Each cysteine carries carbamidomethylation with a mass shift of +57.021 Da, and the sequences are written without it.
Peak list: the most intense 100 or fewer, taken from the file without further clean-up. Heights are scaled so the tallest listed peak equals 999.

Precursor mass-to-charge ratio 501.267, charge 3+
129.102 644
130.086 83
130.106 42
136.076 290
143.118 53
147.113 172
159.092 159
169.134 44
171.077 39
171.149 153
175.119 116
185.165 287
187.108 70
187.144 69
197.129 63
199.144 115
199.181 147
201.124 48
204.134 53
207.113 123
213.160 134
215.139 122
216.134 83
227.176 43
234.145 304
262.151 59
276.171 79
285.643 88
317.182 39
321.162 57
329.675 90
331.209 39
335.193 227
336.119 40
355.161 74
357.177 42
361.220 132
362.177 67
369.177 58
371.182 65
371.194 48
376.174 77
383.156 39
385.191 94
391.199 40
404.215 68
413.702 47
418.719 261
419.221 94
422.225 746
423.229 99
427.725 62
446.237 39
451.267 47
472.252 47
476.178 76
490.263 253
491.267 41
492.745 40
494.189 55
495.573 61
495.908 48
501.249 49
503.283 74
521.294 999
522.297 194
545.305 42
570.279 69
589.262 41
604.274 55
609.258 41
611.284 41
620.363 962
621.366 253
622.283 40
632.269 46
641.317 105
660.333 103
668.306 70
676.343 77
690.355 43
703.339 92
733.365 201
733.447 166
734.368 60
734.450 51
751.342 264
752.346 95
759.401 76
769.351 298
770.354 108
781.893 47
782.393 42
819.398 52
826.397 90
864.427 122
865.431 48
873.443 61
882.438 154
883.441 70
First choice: FKN(deam)GYGTIVVSTSK
Probability correct: 0.98
Formula: C68H108N16O22; Share of listed intensity explained: 65%; Bonds covered: 11 of 13; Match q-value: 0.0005; Source protein: Small ribosomal subunit protein uS8 (rpsH, A0AA86AQM2); Residues: 96-109; Protein's organism: Sulfurospirillum multivorans
Interpreted peaks: 129.102 -> y1-H2O; 130.086 -> y1-NH3; 130.106 -> y1-H2O 13C; 136.076 -> imm Y; 147.113 -> y1; 171.149 -> VV-CO internal; 185.165 -> IV-CO internal; 187.108 -> VS internal; 187.144 -> TI-CO internal; 197.129 -> TI-H2O internal; 199.144 -> VV internal; 213.160 -> IV internal; 215.139 -> TI internal; 216.134 -> y2-H2O; 234.145 -> y2; 276.171 -> b2; 317.182 -> y3-H2O; 335.193 -> y3; 336.119 -> N(deam)GY internal; 376.174 -> b7-H2O^2+; 391.199 -> b3; 404.215 -> y4-H2O; 422.225 -> y4; 423.229 -> y4 13C; 503.283 -> y5-H2O; 521.294 -> y5; 522.297 -> y5 13C; 611.284 -> b5; 620.363 -> y6; 621.366 -> y6 13C; 668.306 -> b6; 733.447 -> y7; 734.450 -> y7 13C; 751.342 -> b7-H2O; 752.346 -> b7-H2O 13C; 769.351 -> b7; 770.354 -> b7 13C; 864.427 -> b8-H2O; 865.431 -> b8-H2O 13C; 882.438 -> b8; 883.441 -> b8 13C

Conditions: The study covers Sulfurospirillum multivorans and Sulfurospirillum cavolei NBRC 109482. Recorded for this sample: material: cells; extract: crude extract, short SDS gel cleanup. The digestion used trypsin. MS instrument: Orbitrap Fusion | fragmentation: HCD.